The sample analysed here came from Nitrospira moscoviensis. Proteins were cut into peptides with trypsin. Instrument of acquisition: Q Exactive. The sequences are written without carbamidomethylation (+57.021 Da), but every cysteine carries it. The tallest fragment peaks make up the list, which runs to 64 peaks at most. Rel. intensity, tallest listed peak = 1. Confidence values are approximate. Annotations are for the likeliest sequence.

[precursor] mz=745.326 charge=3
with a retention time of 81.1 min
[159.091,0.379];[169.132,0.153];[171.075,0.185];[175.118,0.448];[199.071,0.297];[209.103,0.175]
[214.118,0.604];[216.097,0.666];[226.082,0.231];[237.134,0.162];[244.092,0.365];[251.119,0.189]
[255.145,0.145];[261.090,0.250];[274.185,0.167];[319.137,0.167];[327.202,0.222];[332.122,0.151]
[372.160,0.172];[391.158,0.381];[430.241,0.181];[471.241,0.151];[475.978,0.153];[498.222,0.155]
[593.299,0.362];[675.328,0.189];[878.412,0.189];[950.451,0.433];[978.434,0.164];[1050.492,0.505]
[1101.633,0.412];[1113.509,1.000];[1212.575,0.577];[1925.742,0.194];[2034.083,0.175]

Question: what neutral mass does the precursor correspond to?
By the relation M = (m/z − 1.00728) × 3, M is 2232.956 Da.

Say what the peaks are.
175.118 is y1 +R, 430.241 is y4 +GTP, 593.299 is y5 +Y, 950.451 is y8 +GNW, 1113.509 is y9 +Y, 1212.575 is y10 +V, 675.328 is y11 2+ +H, 244.092 is b2 +NE, 391.158 is b3 +F, 255.145 is y2-NH3, 226.082 is b2-H2O, 216.097 is a2, 209.103 is internal AH, 237.134 is internal HV, 261.090 is internal ME, 159.091 is W immonium

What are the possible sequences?
NEFMEYAHVYGNWYGTPR 0.99

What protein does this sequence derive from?
Guanylate kinase (gmk, A0A0K2GC13), residues 88 to 105.

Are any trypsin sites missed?
Count: 0.

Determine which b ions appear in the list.
b2 and b3.